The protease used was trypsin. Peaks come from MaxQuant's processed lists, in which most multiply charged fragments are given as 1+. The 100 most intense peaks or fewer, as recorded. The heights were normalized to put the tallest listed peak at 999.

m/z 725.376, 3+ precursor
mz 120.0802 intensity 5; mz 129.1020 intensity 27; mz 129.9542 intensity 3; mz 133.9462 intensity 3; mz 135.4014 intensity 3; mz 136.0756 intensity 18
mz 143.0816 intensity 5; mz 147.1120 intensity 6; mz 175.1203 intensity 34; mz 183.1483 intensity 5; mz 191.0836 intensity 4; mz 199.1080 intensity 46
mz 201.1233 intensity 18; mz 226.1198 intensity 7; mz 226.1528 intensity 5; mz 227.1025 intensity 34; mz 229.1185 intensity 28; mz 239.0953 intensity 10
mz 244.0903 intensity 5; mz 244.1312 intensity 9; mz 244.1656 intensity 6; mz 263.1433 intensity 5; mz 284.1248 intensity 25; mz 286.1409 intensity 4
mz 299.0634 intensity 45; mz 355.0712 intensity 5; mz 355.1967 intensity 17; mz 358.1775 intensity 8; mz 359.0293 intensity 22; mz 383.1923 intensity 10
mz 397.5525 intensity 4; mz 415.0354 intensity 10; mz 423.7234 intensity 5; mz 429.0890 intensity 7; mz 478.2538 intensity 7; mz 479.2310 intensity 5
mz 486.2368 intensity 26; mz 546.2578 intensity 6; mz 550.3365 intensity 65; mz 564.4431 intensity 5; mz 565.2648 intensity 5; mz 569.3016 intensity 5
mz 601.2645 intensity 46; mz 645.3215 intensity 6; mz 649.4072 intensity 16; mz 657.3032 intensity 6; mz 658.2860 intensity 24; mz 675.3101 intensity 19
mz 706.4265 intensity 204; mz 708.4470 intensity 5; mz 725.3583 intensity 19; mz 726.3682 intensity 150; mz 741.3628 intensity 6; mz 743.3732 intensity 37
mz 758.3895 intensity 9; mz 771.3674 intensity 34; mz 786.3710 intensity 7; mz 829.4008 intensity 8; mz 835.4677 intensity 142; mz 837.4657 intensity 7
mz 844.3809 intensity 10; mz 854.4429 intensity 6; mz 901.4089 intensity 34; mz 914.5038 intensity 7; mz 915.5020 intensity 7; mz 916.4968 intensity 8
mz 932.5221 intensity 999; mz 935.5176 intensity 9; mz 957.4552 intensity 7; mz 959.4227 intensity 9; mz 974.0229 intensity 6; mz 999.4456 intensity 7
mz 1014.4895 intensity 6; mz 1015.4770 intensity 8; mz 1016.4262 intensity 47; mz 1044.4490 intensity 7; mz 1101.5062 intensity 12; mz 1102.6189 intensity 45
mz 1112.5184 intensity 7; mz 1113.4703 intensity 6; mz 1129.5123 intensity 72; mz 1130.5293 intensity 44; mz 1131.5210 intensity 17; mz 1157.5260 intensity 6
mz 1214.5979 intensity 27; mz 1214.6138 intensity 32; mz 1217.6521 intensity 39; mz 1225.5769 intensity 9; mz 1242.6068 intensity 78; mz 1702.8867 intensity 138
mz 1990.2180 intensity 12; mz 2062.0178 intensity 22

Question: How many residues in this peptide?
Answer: 19 amino acid residues.

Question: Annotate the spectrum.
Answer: y1 = 175.1203, y4 = 550.3365, y5 = 649.4072, y6 = 706.4265, y7 = 835.4677, y8 = 932.5221, y10 = 1102.6189, y11 = 1217.6521, y15 = 1702.8867, b2 = 229.1185, b5 = 569.3016, b7 = 829.4008, b8++ = 479.2310, b10 = 1129.5123, b10++ = 565.2648, b11 = 1242.6068, y8-H2O = 914.5038, y8-NH3 = 915.5020, b11-NH3 = 1225.5769, a2 = 201.1233, a11 = 1214.6138, internal-PE-CO = 199.1080, internal-PE = 227.1025, internal-DK = 244.1312, internal-PEG = 284.1248, internal-DGL = 286.1409, internal-PPY = 358.1775, internal-DGLP = 383.1923, internal-PPYQ = 486.2368, internal-PEGVY = 546.2578, internal-PPYQD = 601.2645, internal-PEGVYV = 645.3215, internal-PPYQDG = 658.2860, immonium Y = 136.0756

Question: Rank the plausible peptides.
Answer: IDDKPPYQDGLPEGVYVLR [99%]

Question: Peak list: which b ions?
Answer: b2, b5, b7, b8, b10 and b11.

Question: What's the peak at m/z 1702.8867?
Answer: At m/z 1702.8867 the ion is y15, which denotes the last 15 residues (PPYQDGLPEGVYVLR), charge 1+.

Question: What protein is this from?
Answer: Cell cycle control protein 50A-like (LOC113502969, A0A7E5WIL3, Trichoplusia ni), residues 231 to 249.